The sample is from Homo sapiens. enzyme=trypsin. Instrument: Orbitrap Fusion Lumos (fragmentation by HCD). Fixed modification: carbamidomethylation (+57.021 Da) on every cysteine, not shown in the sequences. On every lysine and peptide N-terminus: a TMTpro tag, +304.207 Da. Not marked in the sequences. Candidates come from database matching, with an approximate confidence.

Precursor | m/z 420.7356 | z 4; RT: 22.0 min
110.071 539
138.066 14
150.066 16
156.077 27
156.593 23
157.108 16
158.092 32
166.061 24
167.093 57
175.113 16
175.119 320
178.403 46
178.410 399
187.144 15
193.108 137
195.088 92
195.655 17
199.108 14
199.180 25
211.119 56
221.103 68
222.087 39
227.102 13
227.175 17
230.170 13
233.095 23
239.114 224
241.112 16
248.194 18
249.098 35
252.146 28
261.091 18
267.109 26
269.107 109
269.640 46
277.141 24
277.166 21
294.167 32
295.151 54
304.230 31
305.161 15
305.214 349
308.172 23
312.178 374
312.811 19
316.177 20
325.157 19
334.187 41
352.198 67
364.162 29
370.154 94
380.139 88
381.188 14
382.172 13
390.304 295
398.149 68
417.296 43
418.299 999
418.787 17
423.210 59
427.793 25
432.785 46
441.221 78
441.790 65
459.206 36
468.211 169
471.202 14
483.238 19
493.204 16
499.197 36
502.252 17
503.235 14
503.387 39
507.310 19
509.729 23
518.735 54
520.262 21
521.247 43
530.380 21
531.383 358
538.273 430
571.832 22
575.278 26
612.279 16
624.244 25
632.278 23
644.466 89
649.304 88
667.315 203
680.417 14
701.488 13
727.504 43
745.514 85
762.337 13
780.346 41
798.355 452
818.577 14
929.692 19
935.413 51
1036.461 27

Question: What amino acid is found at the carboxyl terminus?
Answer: Arginine, R.

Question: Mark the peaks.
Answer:
  175.12 y1 +R
  312.18 y2 +H
  156.59 y2^2+
  441.22 y3 +E
  538.27 y4 +P
  269.64 y4^2+
  667.32 y5 +E
  798.36 y6 +M
  935.41 y7 +H
  468.21 y7^2+
  1036.46 y8 +T
  518.74 y8^2+
  575.28 y9^2+ +L
  418.30 b1 +L
  531.38 b2 +I
  644.47 b3 +L
  745.51 b4 +T
  441.79 b5^2+ +H
  507.31 b6^2+ +M
  571.83 b7^2+ +E
  157.11 y1-H2O
  158.09 y1-NH3
  294.17 y2-H2O
  295.15 y2-NH3
  423.21 y3-H2O
  520.26 y4-H2O
  521.25 y4-NH3
  649.30 y5-H2O
  325.16 y5-H2O^2+
  780.35 y6-H2O
  459.21 y7-H2O^2+
  509.73 y8-H2O^2+
  727.50 b4-H2O
  432.79 b5-H2O^2+
  390.30 a1
  503.39 a2
  199.11 internal EP-CO
  199.18 internal IL-CO
  211.12 internal TH-CO
  221.10 internal TH-H2O
  227.10 internal EP
  227.18 internal IL
  233.10 internal ME-CO
  239.11 internal TH
  241.11 internal HM-CO
  249.10 internal EH-H2O
  261.09 internal ME
  267.11 internal EH
  269.11 internal HM
  334.19 internal LTH-H2O
  352.20 internal LTH
  364.16 internal PEH
  370.15 internal THM
  380.14 internal HME-H2O
  398.15 internal HME
  483.24 internal LTHM
  493.20 internal EPEH
  499.20 internal THME
  110.07 H immonium
  305.21 tag ion

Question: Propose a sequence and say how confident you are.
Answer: LILTHMEPEHR (high, 99%)

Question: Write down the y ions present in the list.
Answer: y1, y2, y3, y4, y5, y6, y7, y8 and y9.

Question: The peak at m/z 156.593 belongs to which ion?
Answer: Assignment for m/z 156.593: y2^2+, i.e. the last 2 residues (HR), charge 2+.

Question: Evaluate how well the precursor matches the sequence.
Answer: Since the calculated m/z is 420.7360, the error works out to -1.0 ppm.